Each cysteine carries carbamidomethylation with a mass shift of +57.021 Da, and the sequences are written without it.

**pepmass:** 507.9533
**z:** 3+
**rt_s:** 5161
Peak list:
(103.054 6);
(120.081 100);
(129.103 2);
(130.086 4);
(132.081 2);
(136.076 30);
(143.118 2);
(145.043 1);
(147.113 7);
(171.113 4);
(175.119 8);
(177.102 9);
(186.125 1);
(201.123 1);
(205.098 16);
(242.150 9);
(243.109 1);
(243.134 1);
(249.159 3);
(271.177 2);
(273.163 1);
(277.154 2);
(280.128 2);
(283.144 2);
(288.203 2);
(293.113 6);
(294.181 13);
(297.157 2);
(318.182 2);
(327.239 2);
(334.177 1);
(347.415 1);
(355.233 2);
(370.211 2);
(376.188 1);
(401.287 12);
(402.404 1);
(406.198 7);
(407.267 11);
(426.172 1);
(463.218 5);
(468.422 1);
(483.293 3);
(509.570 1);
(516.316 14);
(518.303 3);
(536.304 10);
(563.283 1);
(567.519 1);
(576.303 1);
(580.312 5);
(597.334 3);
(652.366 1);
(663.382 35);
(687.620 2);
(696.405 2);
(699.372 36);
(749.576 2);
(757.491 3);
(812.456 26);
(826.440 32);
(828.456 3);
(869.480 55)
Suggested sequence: IGALQNVYFDIIR, 0.99
Calculated monoisotopic mass: 1520.8351 Da
Precursor mass error: +1.9 ppm
Matched intensity: 51%
Bond coverage: 11 of 12
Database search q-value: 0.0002
Organism: Drosophila melanogaster
Order taken from the database: I1-G2
Labelled peaks: 120.081 imm F, 136.076 imm Y, 143.118 a2, 171.113 b2, 175.119 y1, 242.150 b3, 243.109 QN internal, 271.177 y2-NH3, 288.203 y2, 327.239 a4, 355.233 b4, 370.211 GALQ internal, 376.188 FDI internal, 401.287 y3, 483.293 b5, 516.316 y4, 580.312 b6-NH3, 597.334 b6, 663.382 y5, 696.405 b7, 826.440 y6
Likely co-fragmented peptide: FGLYELFK, charge 2, m/z 508.78; its peaks: 147.113 y1, 205.098 b2, 294.181 y2, 318.182 b3, 407.267 y3, 536.304 y4, 699.372 y5, 812.456 y6, 869.480 y7

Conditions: Derived from Drosophila melanogaster. Sample conditions: strain: w1118; material: sperm from seminal vesicles; time: 7 days old; medium: cornmeal medium. The protease here was trypsin. Acquisition instrument: Q Exactive.